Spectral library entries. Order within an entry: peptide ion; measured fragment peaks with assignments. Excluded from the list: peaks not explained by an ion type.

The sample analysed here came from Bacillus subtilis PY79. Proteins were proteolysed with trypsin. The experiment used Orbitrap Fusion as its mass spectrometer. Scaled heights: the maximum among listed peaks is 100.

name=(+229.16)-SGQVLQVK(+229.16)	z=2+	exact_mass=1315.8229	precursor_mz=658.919
1316.834/100 <precursor>
230.171/42 <intact tag>
842.496/28 <b(6)>
502.284/26 <b(3)>
601.353/24 <b(4)>
376.277/24 <y(1)>
714.437/19 <b(5)>
716.489/15 <y(4)>
475.345/13 <y(2)>
573.358/11 <a(4)>
603.405/11 <y(3)>
941.564/10 <b(7)>
474.289/9 <a(3)>
815.558/6 <y(5)>
317.203/6 <b(1)>
1000.638/6 <y(7)>
374.225/5 <b(2)>
814.501/4 <a(6)>
586.378/4 <y(3)-NH3>
686.441/4 <a(5)>
289.208/4 <a(1)>
101.071/2 <Q immonium>
649.915/2 <precursor-H2O++>
END
Reliability: 0.99

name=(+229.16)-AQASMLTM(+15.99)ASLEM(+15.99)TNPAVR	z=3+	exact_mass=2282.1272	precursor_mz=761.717
718.377/100 <b(5)>
587.336/66 <b(4)>
914.498/59 <b(7)-H2O>
831.462/53 <b(6)>
869.449/48 <y(8)-CH4SO>
1069.566/38 <y(10)-CH4SO>
932.509/35 <b(7)>
442.278/32 <y(4)>
982.533/28 <y(9)-CH4SO>
740.406/27 <y(7)-CH4SO>
569.325/27 <b(4)-H2O>
1140.601/25 <y(11)-CH4SO>
657.370/21 <y(6)>
700.366/20 <b(5)-H2O>
230.171/20 <intact tag>
500.304/19 <b(3)>
690.382/17 <a(5)>
175.119/17 <y(1)>
556.322/15 <y(5)>
429.267/13 <b(2)>
933.446/13 <y(8)>
425.252/11 <y(4)-NH3>
804.404/11 <y(7)>
1133.563/9 <y(10)>
104.053/7 <M immonium>
803.465/7 <a(6)>
249.091/6 <int. TM(+15.99)>
301.208/6 <b(1)>
1046.529/6 <y(9)>
559.341/5 <a(4)>
1051.555/5 <a(8)>
1079.547/5 <b(8)>
1150.588/4 <b(9)>
169.098/4 <int. PA>
219.080/4 <int. SM>
472.310/4 <a(3)>
212.103/4 <int. NP>
1122.591/4 <a(9)>
231.080/4 <int. TM(+15.99)-H2O>
197.129/4 <int. LT-H2O>
1204.600/4 <y(11)>
191.085/3 <int. SM-CO>
283.141/3 <int. NPA>
274.188/3 <y(2)>
539.295/3 <y(5)-NH3>
215.139/3 <int. LT>
268.166/3 <int. PAV>
639.358/3 <y(6)-H2O>
1219.600/3 <b(10)-H2O>
257.161/3 <y(2)-NH3>
904.512/3 <a(7)>
1132.573/2 <b(9)-H2O>
477.203/2 <int. SLEM(+15.99)>
END
Reliability: 0.99

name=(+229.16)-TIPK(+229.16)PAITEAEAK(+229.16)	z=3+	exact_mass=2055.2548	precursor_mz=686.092
2056.277/100 <precursor>
230.170/54 <intact tag>
1612.970/51 <y(11)>
1158.658/43 <y(9)>
331.218/29 <b(1)>
1066.711/28 <b(6)>
877.485/24 <y(6)>
898.619/21 <b(4)>
447.314/20 <y(2)>
1409.881/17 <b(9)>
647.394/17 <y(4)>
376.276/17 <y(1)>
1179.789/16 <b(7)>
1151.795/12 <a(7)>
776.437/11 <y(5)>
1609.959/10 <b(11)>
576.356/9 <y(3)>
416.307/8 <a(2)>
303.223/7 <a(1)>
1280.834/7 <b(8)>
623.408/5 <int. PK(+229.16)PA>
990.572/5 <y(7)>
736.492/4 <int. PK(+229.16)PAI>
740.964/4 <b(10)++>
863.531/4 <y(12)++>
426.292/4 <b(2)-H2O>
837.542/3 <int. PK(+229.16)PAIT>
758.466/2 <y(10)++>
680.089/2 <precursor-H2O+++>
1140.643/2 <y(9)-H2O>
859.478/2 <y(6)-H2O>
END
Reliability: 0.99

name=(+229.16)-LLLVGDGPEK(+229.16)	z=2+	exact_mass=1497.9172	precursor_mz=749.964
230.171/100 <intact tag>
659.395/76 <y(4)>
456.340/62 <b(2)>
343.255/53 <b(1)>
569.424/52 <b(3)>
1498.928/45 <precursor>
376.277/35 <y(1)>
831.443/31 <y(6)>
840.541/28 <b(6)>
315.260/27 <a(1)>
930.511/20 <y(7)>
668.493/17 <b(4)>
602.373/15 <y(3)>
1043.596/13 <y(8)>
1156.679/12 <y(9)>
428.345/8 <a(2)>
541.429/7 <a(3)>
774.421/7 <y(5)>
725.515/5 <b(5)>
897.563/4 <b(7)>
813.433/3 <y(6)-H2O>
879.555/3 <b(7)-H2O>
1123.657/3 <b(9)>
640.497/3 <a(4)>
END
Reliability: 0.99